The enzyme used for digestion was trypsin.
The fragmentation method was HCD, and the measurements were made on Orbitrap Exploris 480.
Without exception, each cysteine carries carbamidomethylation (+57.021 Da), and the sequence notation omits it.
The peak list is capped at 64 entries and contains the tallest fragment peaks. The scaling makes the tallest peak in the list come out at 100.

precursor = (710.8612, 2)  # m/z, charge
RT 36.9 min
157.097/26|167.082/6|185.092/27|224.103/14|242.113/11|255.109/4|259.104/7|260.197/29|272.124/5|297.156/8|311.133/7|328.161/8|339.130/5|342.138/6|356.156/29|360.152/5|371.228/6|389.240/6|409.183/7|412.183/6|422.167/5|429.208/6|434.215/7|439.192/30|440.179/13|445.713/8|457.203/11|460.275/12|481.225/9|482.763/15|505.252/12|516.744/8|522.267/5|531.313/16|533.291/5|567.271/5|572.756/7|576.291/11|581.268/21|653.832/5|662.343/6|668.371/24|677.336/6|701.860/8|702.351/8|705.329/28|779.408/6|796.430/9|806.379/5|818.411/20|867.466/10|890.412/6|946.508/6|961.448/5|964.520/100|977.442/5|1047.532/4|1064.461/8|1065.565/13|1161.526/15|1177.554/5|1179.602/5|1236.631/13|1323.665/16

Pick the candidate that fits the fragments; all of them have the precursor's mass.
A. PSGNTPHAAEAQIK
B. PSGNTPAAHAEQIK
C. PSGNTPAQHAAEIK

C

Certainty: firm
Peak assignments:
| m/z | ion |
|---|---|
| 964.520 | y9 |
| 439.192 | b5-H2O |
| 260.197 | y2 |
| 356.156 | b4 |
| 185.092 | b2 |
| 157.097 | a2 |
| 668.371 | y6 |
| 581.268 | b12++ |
| 1323.665 | y13 |
| 531.313 | y5 |
| 1161.526 | b12 |
| 482.763 | y9++ |
| 224.103 | b3-H2O |
| 1065.565 | y10 |
| 1236.631 | y12 |
| 440.179 | b5-NH3 |
| 460.275 | y4 |
| 505.252 | int. PAQHA |
| 576.291 | int. PAQHAA |
| 457.203 | b5 |
| 242.113 | b3 |
| 867.466 | y8 |
| 796.430 | y7 |
| 481.225 | b10++ |
| 702.351 | prec-NH3++ |
| 297.156 | int. PAQ |
| 328.161 | a4 |
| 516.744 | b11++ |
| 445.713 | b9++ |
| 701.860 | prec-H2O++ |
| 409.183 | int. HAAE |
| 572.756 | b12-NH3++ |
| 434.215 | int. PAQH |
| 259.104 | int. SGN |
| 389.240 | y3 |
| 371.228 | y3-H2O |
| 429.208 | a5 |
| 946.508 | y9-H2O |
| 779.408 | y7-NH3 |
| 890.412 | b9 |
| 167.082 | b2-H2O |
| 339.130 | b4-NH3 |
| 360.152 | int. SGNT |
| 961.448 | b10 |
| 272.124 | int. AAE |
| 1179.602 | y11 |
| 533.291 | y10++ |